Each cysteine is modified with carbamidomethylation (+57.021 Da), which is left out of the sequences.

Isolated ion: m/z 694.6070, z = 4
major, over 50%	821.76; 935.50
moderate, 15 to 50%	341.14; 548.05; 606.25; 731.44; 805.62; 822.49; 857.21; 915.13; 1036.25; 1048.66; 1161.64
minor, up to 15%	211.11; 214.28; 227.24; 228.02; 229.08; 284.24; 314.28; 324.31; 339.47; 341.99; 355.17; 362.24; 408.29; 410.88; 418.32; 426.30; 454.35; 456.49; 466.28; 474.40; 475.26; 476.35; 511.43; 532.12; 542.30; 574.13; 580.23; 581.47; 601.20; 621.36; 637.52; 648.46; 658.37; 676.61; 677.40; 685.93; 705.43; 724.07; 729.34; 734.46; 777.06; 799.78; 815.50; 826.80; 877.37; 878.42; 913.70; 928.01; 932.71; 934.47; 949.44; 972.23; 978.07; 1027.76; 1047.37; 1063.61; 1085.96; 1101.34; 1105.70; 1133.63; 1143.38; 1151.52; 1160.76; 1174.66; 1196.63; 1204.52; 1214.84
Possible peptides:
  IDKHGFISFTPVGGWWNQVMLSQK, 0.90
Modified residues: none
Elemental formula: C130H191N33O33S
Precursor mass error: -0.5 ppm
Cleavages seen: 10 of 23
Source protein: Glutamyl-aminopeptidase (NWMN_2354, A0A0H3KEZ7)
Location: 76-99
Organism: Staphylococcus aureus
Measured neutral mass: 2774.399 Da
Fragment assignments:
- b2-H2O+, 211.11
- y3+, 362.24
- y8++, 474.40
- y4+, 475.26
- b10++, 574.13
- y5+, 606.25
- y6+, 705.43
- b19+++, 724.07
- b14++, 729.34
- b21+++, 805.62
- y14++ or y7-H2O+, 815.50
- b15++, 821.76
- b23+++, 877.37
- b16++, 915.13
- b17++, 972.23
- b18++, 1036.25
- y9+, 1133.63

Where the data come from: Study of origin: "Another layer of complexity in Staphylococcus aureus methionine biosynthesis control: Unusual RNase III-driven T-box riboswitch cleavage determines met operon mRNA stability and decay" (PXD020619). Organism(s): Staphylococcus aureus subsp. aureus str. Newman. Sample details: strain: Newman; material: cells; medium: chemically defined medium without methionine; treatment: methionine addition after methionine deprivation; dose: 10 mM methionine. The digest was prepared with trypsin. Fragment m/z values are accurate only to about 0.5.